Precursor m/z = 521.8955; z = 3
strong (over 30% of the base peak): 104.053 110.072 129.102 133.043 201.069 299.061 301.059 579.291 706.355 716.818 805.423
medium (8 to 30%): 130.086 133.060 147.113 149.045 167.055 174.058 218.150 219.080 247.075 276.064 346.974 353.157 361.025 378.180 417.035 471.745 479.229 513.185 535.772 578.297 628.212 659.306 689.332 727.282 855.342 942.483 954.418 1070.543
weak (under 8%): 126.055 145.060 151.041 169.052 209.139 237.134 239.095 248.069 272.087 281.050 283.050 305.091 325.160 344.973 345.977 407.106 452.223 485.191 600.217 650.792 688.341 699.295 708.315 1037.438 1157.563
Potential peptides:
1) MDC(cam)SGAHVQVTC(cam)AK	high, 99%
Mods: carbamidomethylation on C3 and carbamidomethylation on C12 | Calculated monoisotopic mass: 1562.6640 Da | Bonds covered: 12 of 13 | Residues the ladder does not order: G5-A6
Fragment matches: [(104.053, "immonium M"), (129.102, "y1-H2O"), (805.423, "y7"), (716.818, "y13^2"), (579.291, "y11^2"), (110.072, "immonium H"), (133.043, "immonium C(cam)"), (706.355, "y6"), (479.229, "y4"), (659.306, "y12^2"), (471.745, "y8^2"), (147.113, "y1"), (378.180, "y3"), (578.297, "y5"), (219.080, "a2"), (130.086, "y1-NH3"), (218.150, "y2"), (247.075, "b2"), (942.483, "y8"), (689.332, "y6-NH3"), (535.772, "y10^2"), (276.064, "int DC(cam)"), (353.157, "int SGAH"), (1070.543, "y10"), (248.069, "int C(cam)S"), (1157.563, "y11"), (650.792, "y12-NH3^2"), (209.139, "int HV-CO"), (688.341, "y6-H2O"), (145.060, "int SG"), (237.134, "int HV"), (407.106, "b3"), (305.091, "int C(cam)SG")]

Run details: The origin of the sample is Homo sapiens. Conditions of this sample: material: ejaculated spermatozoa. Digested with trypsin. The fragmentation method was HCD.